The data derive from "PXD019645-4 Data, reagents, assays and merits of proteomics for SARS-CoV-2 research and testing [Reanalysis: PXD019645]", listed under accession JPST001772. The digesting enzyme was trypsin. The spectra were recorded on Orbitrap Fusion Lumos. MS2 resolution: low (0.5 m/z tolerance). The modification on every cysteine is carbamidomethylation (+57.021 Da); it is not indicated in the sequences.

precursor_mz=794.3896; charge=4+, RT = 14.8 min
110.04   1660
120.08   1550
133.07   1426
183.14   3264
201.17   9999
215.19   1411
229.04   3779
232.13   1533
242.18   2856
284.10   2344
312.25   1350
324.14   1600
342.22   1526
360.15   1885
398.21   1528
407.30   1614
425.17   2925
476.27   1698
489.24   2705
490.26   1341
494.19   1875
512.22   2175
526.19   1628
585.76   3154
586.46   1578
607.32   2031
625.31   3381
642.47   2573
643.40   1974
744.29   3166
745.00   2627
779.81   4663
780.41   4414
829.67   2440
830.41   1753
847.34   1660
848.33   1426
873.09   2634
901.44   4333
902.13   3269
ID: EVLTSLLQVTECGSVAGFLHGENEDEKGR [0.99]
Modifications: only the fixed ones; Error: -0.2 ppm; Intensity explained: 61%; Backbone bonds with an ion: 11 of 28; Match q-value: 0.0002; Neutral mass: 3173.529 Da; Order taken from the database: E1-V2, L3-C12, G13-S14, G17-F18, H20-E22, N23-D25, G28-R29
Labelled peaks:
110.04   1660 = Imm-H
120.08   1550 = Imm-F
133.07   1426 = ?
183.14   3264 = ?
201.17   9999 = a2
215.19   1411 = ?
229.04   3779 = b2
232.13   1533 = y2
242.18   2856 = ?
284.10   2344 = ?
312.25   1350 = ?
324.14   1600 = b3-H2O
342.22   1526 = b3 or y3-H2O
360.15   1885 = y3
398.21   1528 = ?
407.30   1614 = ?
425.17   2925 = b4-H2O
476.27   1698 = ?
489.24   2705 = y4
490.26   1341 = ?
494.19   1875 = ?
512.22   2175 = b5-H2O
526.19   1628 = ?
585.76   3154 = y10 2+
586.46   1578 = ?
607.32   2031 = ?
625.31   3381 = b6-H2O
642.47   2573 = y11 2+
643.40   1974 = ?
744.29   3166 = y13 2+
745.00   2627 = ?
779.81   4663 = y14 2+
780.41   4414 = ?
829.67   2440 = y15 2+
830.41   1753 = y7-NH3
847.34   1660 = y7
848.33   1426 = ?
873.09   2634 = y16 2+ or b17 2+
901.44   4333 = y17 2+
902.13   3269 = ?